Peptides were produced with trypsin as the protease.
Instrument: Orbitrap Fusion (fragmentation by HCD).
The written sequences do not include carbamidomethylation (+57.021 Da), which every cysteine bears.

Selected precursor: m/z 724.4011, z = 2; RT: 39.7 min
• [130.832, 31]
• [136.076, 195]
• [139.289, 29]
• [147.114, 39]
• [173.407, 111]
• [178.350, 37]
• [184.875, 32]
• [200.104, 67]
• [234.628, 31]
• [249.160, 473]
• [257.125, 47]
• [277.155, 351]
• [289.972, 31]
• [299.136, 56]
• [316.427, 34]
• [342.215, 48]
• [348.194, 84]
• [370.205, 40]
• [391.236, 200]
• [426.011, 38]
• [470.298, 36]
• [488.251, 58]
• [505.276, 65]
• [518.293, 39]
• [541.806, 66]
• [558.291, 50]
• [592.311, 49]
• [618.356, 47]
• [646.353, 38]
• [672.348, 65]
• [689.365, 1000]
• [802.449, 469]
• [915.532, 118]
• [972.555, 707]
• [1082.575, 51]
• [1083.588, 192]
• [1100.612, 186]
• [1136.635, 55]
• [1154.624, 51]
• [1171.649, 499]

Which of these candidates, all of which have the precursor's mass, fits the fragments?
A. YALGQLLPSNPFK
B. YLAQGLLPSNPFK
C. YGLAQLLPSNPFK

Candidate B, YLAQGLLPSNPFK. Ion matches (b and y): 11 for A, 14 for B and 9 for C.

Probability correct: 99%
Fragment ions: 689.365 -> y(6), 972.555 -> y(9), 1171.649 -> y(11), 249.160 -> a(2), 802.449 -> y(7), 277.155 -> b(2), 391.236 -> y(3), 136.076 -> imm. Y, 1083.588 -> y(10)-NH3, 1100.612 -> y(10), 915.532 -> y(8), 348.194 -> b(3), 200.104 -> internal AQ, 541.806 -> y(10)-H2O^2, 505.276 -> y(4), 488.251 -> y(4)-NH3, 299.136 -> internal PSN, 1154.624 -> b(11), 592.311 -> y(5), 257.125 -> internal AQG, 147.114 -> y(1), 646.353 -> b(6)